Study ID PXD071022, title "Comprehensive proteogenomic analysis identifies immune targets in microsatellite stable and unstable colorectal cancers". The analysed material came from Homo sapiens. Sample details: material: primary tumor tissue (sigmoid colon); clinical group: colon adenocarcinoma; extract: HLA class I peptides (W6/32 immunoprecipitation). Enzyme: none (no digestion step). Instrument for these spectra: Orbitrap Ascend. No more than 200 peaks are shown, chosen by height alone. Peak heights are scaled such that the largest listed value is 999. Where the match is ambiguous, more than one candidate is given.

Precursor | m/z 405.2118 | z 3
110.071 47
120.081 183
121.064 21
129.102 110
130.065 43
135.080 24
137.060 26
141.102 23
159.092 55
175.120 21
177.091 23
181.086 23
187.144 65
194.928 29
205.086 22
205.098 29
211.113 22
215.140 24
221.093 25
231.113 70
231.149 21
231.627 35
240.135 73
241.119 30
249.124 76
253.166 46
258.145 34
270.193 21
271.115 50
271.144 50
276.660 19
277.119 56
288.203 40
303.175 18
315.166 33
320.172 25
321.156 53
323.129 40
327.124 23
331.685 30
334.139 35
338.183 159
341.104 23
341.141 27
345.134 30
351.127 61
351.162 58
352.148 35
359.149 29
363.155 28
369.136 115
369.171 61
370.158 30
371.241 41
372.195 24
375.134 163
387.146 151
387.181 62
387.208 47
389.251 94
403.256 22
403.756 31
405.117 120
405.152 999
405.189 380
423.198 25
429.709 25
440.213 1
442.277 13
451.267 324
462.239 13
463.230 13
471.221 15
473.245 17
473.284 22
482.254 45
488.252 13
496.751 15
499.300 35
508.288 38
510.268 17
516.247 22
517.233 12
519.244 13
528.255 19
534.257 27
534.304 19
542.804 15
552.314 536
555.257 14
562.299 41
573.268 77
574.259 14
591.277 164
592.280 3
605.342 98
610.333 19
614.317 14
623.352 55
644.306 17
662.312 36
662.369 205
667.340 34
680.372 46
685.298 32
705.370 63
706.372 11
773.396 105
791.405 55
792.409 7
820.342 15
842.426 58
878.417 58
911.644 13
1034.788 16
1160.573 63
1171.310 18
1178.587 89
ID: KEFEGATLRY - almost certain
Calculated monoisotopic mass: 1212.6139 Da
Protein match: Amyloid beta precursor protein binding family B member 2 (APBB2, Q92870)
Organism: Homo sapiens
Order not fixed by the main ion series: K1-E2, F3-E4, R9-Y10
Explained peaks:
120.081 → imm. F
121.064 → b2-NH3++
187.144 → int TL-CO
215.140 → int TL
240.135 → b2-H2O
241.119 → b2-NH3
249.124 → int EF-CO
258.145 → b2
270.193 → int LR
276.660 → y4++
277.119 → int EF
303.175 → y5-H2O++
320.172 → y2-H2O
321.156 → y2-NH3
331.685 → y6-H2O++
334.139 → int FEG
338.183 → y2
371.241 → int TLR
442.277 → int ATLR
451.267 → y3
516.247 → b4-H2O
517.233 → b4-NH3
534.257 → b4
534.304 → y4-H2O
552.314 → y4
573.268 → b5-H2O
591.277 → b5
592.280 → b5 isotope
605.342 → y5-H2O
623.352 → y5
644.306 → b6-H2O
662.312 → b6
680.372 → y6
791.405 → y7-H2O
792.409 → y7-H2O isotope